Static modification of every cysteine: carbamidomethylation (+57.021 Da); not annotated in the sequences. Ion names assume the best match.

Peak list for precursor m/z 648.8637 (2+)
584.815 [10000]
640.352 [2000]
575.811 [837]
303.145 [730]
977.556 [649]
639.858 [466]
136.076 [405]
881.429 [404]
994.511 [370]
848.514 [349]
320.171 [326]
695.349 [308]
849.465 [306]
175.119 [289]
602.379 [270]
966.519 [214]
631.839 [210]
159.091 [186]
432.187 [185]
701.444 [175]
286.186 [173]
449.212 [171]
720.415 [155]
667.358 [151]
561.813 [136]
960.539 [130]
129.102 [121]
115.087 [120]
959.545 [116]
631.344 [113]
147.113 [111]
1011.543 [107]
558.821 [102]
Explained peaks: 129.10 is y1-H2O | 136.08 is imm Y | 147.11 is y1 | 159.09 is imm W | 286.19 is y2-NH3 | 303.15 is b2-NH3 | 320.17 is b2 | 432.19 is b3-NH3 | 449.21 is b3 | 558.82 is y8-NH3^2 | 575.81 is b8^2 | 602.38 is y4 | 639.86 is parent-H2O^2 | 640.35 is parent-NH3^2 | 667.36 is a5 | 695.35 is b5 | 701.44 is y5 | 848.51 is y6 | 881.43 is b6 | 959.55 is y7-H2O | 966.52 is a7 | 977.56 is y7 | 994.51 is b7
Proposed sequence: YREFVWLRK
P(correct): 99%
PTMs: none
Theoretical neutral mass: 1295.7139 Da
Error: -0.8 ppm
Share of listed intensity explained: 43%
Bond coverage: 7 of 8
Protein: Sorting nexin-11 (SNX11, Q9Y5W9)
Location: 60-68
Precursor neutral mass: 1295.713 Da
Stretches of unproven order: Y1-R2

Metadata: Sample origin: Homo sapiens. The peptides result from digestion with trypsin. Tandem mass spectra were obtained by HCD.